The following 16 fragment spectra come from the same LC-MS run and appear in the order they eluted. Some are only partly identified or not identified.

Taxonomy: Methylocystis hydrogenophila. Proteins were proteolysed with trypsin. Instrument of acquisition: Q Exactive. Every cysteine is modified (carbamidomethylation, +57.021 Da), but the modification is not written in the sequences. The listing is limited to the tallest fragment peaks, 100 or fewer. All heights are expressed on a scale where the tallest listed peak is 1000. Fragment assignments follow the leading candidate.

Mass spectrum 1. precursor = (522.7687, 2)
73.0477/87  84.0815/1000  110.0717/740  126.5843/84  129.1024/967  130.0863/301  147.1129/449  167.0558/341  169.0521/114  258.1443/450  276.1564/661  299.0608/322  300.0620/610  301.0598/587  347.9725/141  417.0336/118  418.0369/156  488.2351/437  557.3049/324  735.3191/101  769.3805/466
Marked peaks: 147.1129 [y1]; 276.1564 [y2]; 488.2351 [y4]; 557.3049 [b6]; 769.3805 [b8]; 129.1024 [y1-H2O]; 130.0863 [y1-NH3]; 258.1443 [y2-H2O]; 84.0815 [imm(K-NH3)]
Potential peptides:
  KGGQSVPDEK (85%)
Modified residues: none
Formula: C43H73N13O17
Theoretical neutral mass: 1043.5247 Da

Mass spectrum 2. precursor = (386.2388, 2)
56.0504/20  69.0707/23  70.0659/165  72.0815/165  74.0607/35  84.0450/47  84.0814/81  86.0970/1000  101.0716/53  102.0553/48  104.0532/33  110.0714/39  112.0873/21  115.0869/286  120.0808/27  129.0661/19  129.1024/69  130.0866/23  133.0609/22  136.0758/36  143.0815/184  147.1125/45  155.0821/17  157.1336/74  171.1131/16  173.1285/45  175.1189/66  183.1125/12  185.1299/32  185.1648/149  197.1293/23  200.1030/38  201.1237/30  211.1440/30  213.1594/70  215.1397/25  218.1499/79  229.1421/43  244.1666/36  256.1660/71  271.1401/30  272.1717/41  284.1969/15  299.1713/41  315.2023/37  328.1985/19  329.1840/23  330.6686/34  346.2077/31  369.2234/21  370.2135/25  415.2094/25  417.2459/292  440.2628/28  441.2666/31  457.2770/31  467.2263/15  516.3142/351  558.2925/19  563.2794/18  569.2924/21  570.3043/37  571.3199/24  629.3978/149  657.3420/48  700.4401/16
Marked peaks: 175.1189 [y1]; 516.3142 [y4]; 629.3978 [y5]; 315.2023 [y5²⁺]; 700.4401 [y6]; 143.0815 [b2]; 256.1660 [b3]; 115.0869 [a2]; 157.1336 [internal AI-CO]; 185.1299 [internal AI]; 86.0970 [imm(L/I)]; 112.0873 [imm(R-NH3)]
Potential peptides:
  AAIDIIR (30%)

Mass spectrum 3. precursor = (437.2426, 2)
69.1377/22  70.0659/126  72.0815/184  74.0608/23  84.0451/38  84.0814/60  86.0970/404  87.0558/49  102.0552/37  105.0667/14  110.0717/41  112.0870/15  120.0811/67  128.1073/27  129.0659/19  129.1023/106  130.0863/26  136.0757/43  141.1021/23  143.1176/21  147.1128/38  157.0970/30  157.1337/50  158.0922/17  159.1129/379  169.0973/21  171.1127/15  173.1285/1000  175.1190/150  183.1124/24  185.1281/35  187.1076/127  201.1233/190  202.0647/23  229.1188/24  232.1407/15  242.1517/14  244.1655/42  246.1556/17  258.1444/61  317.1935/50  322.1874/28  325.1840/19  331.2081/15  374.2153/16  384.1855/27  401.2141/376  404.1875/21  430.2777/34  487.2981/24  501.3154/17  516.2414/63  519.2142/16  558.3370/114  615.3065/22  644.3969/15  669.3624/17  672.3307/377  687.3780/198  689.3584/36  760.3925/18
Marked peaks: 175.1190 [y1]; 246.1556 [y2]; 317.1935 [y3]; 430.2777 [y4]; 501.3154 [y5]; 558.3370 [y6]; 687.3780 [y7]; 187.1076 [b2]; 158.0922 [y1-NH3]; 669.3624 [y7-H2O]; 169.0973 [b2-H2O]; 159.1129 [a2]; 242.1517 [internal GAI]; 72.0815 [imm(V)]; 84.0451 [imm(E-H2O)]; 86.0970 [imm(L/I)]; 102.0552 [imm(E)]; 112.0870 [imm(R-NH3)]
Potential peptides:
  SVEGAIAAR (95%)
Modified residues: none
Formula: C36H64N12O13
Theoretical neutral mass: 872.4716 Da

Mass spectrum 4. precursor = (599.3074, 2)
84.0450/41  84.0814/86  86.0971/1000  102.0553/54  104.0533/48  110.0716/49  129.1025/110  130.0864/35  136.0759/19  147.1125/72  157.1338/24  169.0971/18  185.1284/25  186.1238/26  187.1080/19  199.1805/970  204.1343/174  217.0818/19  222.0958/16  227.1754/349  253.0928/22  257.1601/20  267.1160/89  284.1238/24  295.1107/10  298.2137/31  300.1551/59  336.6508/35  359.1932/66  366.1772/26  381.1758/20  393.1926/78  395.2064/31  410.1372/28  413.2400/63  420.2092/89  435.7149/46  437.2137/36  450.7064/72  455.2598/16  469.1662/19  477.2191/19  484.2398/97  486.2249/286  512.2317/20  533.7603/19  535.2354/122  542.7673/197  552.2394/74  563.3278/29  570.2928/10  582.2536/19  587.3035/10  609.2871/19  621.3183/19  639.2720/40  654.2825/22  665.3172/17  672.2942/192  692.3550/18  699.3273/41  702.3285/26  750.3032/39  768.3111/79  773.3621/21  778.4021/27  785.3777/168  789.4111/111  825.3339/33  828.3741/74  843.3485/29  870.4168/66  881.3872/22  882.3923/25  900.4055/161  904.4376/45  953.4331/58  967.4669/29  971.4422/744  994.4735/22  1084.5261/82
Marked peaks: nothing assigned
Potential peptides: no confident match
Part of the spectrum fits: KGAPTNEEPPADVEPDK [z=3] - 147.1125 [y1]; 186.1238 [b2]; 257.1601 [b3]; 359.1932 [y3]; 455.2598 [b5]; 587.3035 [y5]; 702.3285 [y6]; 773.3621 [y7]; 870.4168 [y8]; 967.4669 [y9]

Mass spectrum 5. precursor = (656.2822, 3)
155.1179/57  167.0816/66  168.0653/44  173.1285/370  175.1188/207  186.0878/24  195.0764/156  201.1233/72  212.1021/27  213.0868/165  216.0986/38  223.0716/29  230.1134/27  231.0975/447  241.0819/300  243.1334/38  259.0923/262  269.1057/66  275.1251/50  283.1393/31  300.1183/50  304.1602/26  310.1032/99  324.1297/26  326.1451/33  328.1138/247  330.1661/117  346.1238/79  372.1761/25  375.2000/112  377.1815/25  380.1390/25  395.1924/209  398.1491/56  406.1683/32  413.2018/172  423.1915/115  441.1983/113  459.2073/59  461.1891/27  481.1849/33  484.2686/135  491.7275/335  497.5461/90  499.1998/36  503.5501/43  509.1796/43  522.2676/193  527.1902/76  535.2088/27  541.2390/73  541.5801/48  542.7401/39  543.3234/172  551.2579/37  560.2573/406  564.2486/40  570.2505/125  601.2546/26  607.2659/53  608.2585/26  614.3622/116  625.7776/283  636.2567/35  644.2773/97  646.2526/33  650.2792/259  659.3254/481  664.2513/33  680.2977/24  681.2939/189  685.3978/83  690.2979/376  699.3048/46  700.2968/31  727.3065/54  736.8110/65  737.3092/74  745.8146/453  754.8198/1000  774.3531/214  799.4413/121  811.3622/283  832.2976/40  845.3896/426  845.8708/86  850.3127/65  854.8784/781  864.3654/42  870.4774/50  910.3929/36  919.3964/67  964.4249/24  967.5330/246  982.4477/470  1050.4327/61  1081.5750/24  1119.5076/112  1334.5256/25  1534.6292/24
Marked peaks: nothing assigned
Potential peptides: unidentified

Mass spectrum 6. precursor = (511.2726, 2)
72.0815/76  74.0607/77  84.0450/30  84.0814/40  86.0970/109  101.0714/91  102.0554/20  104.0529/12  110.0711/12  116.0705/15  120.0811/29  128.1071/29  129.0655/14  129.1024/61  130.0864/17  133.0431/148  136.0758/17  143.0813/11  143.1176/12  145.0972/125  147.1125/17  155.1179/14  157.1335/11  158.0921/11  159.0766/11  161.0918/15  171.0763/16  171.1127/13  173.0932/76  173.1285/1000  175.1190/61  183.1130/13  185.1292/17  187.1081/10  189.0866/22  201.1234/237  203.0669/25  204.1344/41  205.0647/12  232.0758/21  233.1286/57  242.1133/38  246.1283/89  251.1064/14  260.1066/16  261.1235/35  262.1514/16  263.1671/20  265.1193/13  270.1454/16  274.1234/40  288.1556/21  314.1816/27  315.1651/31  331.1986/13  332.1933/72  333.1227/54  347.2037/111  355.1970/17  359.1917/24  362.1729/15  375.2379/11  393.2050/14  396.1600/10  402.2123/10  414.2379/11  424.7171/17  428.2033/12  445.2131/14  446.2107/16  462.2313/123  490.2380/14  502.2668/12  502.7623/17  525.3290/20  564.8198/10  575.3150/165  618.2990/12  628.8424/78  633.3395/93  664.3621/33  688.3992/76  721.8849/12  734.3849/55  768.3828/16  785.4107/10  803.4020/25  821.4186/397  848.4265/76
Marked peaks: 147.1125 [y1]; 204.1344 [y2]; 332.1933 [y3]; 633.3395 [y6]; 734.3849 [y7]; 821.4186 [y8]; 201.1234 [b2]; 288.1556 [b3]; 129.1024 [y1-H2O]; 130.0864 [y1-NH3]; 187.1081 [y2-NH3]; 314.1816 [y3-H2O]; 315.1651 [y3-NH3]; 446.2107 [y4-NH3]; 803.4020 [y8-H2O]; 402.2123 [y8-H2O²⁺]; 183.1130 [b2-H2O]; 270.1454 [b3-H2O]; 74.0607 [a1]; 173.1285 [a2]; 502.2668 [parent-H2O²⁺]; 502.7623 [parent-NH3²⁺]; 143.1176 [internal GL-CO]; 159.0766 [internal TG]; 161.0918 [internal ST-CO]; 171.0763 [internal ST-H2O]; 171.1127 [internal GL]; 189.0866 [internal ST]; 260.1066 [internal MQ]; 359.1917 [internal STGL]; 72.0815 [imm(V)]; 84.0450 [imm(Q-NH3)]; 84.0814 [imm(K-NH3)]; 86.0970 [imm(L/I)]; 101.0714 [imm(Q)]; 104.0529 [imm(M)]
Potential peptides:
  TVSTGLMQGK (75%)

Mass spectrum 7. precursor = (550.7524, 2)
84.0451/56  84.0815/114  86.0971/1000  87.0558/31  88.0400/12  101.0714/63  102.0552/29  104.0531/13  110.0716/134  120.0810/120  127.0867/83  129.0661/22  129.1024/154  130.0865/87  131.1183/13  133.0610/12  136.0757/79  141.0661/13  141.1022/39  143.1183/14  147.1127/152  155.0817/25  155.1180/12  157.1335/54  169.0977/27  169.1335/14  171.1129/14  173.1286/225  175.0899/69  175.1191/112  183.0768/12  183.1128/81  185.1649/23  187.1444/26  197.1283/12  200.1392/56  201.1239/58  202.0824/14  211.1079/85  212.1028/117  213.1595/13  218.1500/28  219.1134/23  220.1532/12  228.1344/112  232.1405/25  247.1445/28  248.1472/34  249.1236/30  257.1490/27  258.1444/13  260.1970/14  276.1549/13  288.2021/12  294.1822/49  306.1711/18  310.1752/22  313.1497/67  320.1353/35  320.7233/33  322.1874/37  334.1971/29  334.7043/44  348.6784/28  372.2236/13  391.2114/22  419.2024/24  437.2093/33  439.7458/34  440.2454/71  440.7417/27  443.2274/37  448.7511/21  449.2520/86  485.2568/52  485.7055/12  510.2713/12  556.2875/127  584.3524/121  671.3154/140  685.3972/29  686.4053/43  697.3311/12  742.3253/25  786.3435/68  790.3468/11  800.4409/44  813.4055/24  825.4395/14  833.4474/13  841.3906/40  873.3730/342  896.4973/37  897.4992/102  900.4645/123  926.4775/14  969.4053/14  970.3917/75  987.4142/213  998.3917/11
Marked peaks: nothing assigned
Potential peptides: unidentified

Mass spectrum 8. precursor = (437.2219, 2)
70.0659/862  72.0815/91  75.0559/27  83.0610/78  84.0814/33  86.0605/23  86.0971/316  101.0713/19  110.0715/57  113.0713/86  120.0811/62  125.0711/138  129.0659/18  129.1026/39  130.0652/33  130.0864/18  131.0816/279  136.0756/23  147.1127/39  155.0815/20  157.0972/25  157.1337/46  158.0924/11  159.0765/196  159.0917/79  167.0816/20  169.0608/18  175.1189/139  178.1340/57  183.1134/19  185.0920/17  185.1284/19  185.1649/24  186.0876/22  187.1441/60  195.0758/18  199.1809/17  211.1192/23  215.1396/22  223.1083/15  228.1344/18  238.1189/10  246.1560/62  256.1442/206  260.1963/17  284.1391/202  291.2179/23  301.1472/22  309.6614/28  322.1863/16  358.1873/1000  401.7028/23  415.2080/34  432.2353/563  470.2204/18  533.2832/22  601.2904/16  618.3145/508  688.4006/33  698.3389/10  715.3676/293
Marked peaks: 175.1189 [y1]; 246.1560 [y2]; 432.2353 [y3]; 618.3145 [y4]; 309.6614 [y4²⁺]; 715.3676 [y5]; 358.1873 [y5²⁺]; 401.7028 [y6²⁺]; 159.0765 [b2]; 158.0924 [y1-NH3]; 415.2080 [y3-NH3]; 601.2904 [y4-NH3]; 301.1472 [y4-NH3²⁺]; 698.3389 [y5-NH3]; 238.1189 [b3-H2O]; 131.0816 [a2]; 228.1344 [a3]; 157.0972 [internal SP-CO]; 167.0816 [internal SP-H2O]; 185.0920 [internal SP]; 256.1442 [internal PW-CO]; 284.1391 [internal PW]; 470.2204 [internal PWW]; 70.0659 [imm(P)]; 159.0917 [imm(W)]
Potential peptides:
  ASPWWAR (98%)
Modified residues: none
Formula: C42H56N12O9
Theoretical neutral mass: 872.4293 Da

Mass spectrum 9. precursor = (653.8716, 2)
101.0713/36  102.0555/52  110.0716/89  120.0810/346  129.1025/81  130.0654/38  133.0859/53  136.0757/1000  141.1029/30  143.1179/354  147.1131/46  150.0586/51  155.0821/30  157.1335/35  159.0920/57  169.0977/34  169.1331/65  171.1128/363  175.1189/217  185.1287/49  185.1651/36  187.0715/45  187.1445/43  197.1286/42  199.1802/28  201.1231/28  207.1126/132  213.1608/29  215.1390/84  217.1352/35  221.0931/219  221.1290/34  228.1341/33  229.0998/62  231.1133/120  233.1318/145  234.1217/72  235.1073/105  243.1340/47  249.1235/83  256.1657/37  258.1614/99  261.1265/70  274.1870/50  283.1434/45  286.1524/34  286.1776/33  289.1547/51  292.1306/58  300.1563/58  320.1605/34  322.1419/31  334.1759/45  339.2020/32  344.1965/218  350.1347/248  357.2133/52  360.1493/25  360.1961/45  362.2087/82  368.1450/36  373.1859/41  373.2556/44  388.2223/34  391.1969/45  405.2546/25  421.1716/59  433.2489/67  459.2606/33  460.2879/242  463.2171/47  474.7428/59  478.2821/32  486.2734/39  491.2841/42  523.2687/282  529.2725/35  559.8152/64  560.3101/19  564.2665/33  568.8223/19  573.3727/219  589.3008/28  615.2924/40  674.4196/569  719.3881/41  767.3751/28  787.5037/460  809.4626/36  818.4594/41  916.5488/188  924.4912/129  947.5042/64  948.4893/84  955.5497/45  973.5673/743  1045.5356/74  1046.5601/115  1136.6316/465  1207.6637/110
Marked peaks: nothing assigned
Potential peptides: no confident match

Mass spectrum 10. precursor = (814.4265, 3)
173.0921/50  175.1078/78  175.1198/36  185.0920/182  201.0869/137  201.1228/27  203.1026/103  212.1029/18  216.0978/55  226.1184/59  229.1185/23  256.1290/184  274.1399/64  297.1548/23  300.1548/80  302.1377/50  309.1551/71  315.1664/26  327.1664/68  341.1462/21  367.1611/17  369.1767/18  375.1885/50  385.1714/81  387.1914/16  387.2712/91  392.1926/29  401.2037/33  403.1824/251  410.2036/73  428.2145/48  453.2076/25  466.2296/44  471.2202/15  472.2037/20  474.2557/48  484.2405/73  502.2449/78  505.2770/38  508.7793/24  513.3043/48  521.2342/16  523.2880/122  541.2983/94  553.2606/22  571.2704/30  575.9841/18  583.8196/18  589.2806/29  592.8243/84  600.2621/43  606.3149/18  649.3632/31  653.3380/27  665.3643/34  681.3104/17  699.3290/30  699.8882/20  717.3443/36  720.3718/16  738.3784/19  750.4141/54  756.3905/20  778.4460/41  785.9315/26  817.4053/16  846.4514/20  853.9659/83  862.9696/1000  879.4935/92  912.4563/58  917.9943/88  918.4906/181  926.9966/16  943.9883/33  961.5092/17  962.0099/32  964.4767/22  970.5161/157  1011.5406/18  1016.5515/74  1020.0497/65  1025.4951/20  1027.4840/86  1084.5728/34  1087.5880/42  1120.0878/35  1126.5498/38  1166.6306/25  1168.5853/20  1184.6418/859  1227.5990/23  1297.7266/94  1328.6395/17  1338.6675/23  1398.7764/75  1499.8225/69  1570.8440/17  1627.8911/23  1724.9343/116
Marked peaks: nothing assigned
Potential peptides: no reliable match

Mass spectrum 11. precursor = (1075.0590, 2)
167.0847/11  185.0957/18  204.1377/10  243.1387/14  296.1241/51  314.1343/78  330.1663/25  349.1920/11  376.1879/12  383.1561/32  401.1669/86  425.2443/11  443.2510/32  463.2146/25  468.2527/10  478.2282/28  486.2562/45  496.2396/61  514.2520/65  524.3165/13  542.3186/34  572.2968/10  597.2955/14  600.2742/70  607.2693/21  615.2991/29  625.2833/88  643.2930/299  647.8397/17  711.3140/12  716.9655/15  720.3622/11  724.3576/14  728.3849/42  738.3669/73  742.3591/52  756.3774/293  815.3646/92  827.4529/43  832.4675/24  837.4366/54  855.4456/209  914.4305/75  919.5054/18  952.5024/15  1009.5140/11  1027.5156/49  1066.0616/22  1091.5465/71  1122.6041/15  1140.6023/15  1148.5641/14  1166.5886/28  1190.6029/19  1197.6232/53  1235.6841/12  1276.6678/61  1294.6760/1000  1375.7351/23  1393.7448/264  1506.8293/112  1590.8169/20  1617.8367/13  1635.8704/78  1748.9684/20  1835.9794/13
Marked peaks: nothing assigned
Potential peptides: unknown

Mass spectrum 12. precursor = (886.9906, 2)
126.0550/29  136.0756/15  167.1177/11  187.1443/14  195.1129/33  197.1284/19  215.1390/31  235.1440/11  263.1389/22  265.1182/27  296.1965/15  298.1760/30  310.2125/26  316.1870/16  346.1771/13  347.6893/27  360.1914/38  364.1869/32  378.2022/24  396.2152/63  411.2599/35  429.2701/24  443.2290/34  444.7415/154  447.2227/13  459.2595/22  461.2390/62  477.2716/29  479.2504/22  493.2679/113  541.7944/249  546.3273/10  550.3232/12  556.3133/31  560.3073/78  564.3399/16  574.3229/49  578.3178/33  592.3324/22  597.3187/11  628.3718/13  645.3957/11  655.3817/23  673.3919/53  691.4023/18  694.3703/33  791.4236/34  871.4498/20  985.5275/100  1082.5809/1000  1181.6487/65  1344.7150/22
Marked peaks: nothing assigned
Potential peptides: not identified

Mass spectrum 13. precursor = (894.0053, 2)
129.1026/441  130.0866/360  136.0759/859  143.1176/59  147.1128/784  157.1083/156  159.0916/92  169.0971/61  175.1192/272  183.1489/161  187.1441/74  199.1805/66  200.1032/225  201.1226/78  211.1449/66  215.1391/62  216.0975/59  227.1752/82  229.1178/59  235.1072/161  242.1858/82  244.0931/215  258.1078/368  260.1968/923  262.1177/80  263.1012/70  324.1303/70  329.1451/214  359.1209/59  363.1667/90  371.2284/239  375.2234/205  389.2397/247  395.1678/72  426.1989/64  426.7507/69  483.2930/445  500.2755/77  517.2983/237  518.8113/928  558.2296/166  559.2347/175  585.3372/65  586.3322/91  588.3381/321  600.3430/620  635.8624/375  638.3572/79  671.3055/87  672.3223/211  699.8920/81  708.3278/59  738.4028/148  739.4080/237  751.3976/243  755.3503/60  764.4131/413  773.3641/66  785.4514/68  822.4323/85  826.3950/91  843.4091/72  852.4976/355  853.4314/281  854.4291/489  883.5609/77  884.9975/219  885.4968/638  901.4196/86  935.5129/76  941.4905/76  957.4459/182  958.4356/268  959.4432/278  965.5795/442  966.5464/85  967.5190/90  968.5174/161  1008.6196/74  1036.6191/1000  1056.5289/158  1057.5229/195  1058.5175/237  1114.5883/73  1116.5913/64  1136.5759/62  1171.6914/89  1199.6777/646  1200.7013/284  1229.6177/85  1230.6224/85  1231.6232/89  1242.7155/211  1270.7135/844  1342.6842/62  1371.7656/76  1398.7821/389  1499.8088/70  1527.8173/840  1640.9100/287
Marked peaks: nothing assigned
Potential peptides: not identified

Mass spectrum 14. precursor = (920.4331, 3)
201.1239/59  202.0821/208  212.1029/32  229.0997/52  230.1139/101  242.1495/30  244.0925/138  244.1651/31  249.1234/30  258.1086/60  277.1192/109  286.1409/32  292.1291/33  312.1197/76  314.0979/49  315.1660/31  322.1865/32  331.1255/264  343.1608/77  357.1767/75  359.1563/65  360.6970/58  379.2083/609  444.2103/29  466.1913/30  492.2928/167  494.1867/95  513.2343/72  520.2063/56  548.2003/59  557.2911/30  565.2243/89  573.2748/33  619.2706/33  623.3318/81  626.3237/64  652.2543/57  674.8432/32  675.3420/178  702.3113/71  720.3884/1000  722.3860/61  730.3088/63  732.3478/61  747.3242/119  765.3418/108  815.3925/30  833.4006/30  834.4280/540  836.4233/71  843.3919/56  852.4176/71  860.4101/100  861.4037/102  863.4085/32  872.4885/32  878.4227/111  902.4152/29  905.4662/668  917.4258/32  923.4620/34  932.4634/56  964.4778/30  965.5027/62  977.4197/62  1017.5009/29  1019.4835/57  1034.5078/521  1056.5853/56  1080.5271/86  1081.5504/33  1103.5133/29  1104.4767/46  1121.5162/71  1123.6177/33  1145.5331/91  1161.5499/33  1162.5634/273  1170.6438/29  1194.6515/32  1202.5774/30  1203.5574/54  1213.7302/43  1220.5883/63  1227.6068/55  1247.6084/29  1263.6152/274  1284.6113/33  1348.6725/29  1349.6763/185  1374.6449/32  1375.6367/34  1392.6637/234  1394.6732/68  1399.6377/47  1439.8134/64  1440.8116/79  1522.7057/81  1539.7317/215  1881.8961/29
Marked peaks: nothing assigned
Potential peptides: unknown

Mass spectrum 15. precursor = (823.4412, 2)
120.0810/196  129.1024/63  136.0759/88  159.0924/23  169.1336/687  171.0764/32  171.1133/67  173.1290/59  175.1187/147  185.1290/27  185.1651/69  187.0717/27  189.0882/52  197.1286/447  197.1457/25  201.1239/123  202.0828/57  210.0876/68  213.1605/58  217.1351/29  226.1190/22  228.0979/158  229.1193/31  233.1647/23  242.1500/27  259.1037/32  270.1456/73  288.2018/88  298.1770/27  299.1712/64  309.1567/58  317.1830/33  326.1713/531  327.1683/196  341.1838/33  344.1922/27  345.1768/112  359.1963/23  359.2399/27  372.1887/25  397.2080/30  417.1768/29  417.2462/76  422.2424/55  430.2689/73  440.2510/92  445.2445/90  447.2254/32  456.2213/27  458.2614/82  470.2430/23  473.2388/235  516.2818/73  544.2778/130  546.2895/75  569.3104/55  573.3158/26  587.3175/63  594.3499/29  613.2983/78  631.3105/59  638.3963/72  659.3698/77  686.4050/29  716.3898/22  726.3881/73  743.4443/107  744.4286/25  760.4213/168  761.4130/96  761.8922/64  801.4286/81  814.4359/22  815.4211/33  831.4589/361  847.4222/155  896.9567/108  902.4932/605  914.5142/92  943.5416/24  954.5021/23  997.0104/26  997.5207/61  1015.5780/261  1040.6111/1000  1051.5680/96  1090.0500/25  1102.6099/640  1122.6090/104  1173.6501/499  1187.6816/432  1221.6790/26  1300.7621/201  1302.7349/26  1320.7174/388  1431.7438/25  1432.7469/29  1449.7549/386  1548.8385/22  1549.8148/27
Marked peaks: nothing assigned
Potential peptides: no peptide assigned
Part of the spectrum fits: GSTVLFPTVAALEALR [z=2] - 175.1187 [y1]; 288.2018 [y2]; 345.1768 [b4]; 359.2399 [y3]; 458.2614 [b5]; 743.4443 [y7]; 902.4932 [b9]; 1040.6111 [y10]; 1187.6816 [y11]; 1300.7621 [y12]

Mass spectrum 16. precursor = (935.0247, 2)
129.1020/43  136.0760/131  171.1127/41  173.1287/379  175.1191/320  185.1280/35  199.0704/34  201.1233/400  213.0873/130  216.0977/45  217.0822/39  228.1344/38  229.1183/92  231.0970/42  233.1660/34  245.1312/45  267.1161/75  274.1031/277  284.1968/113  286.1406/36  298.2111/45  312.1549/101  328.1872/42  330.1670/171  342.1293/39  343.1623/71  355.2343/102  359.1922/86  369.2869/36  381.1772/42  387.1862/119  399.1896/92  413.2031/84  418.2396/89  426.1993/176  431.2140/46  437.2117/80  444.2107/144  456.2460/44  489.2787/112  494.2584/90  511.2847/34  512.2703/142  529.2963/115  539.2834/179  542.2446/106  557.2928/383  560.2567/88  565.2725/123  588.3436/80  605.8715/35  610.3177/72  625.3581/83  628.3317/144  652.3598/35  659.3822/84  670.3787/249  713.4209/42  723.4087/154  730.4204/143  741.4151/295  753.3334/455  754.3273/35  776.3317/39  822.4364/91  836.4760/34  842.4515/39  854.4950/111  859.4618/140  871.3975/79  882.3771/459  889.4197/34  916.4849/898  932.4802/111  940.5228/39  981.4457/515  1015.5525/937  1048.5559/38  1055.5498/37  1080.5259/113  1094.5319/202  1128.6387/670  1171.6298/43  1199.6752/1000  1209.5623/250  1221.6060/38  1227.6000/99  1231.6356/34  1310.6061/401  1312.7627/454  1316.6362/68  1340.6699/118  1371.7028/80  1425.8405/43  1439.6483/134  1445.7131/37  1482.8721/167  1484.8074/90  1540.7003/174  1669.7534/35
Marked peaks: nothing assigned
Potential peptides: unknown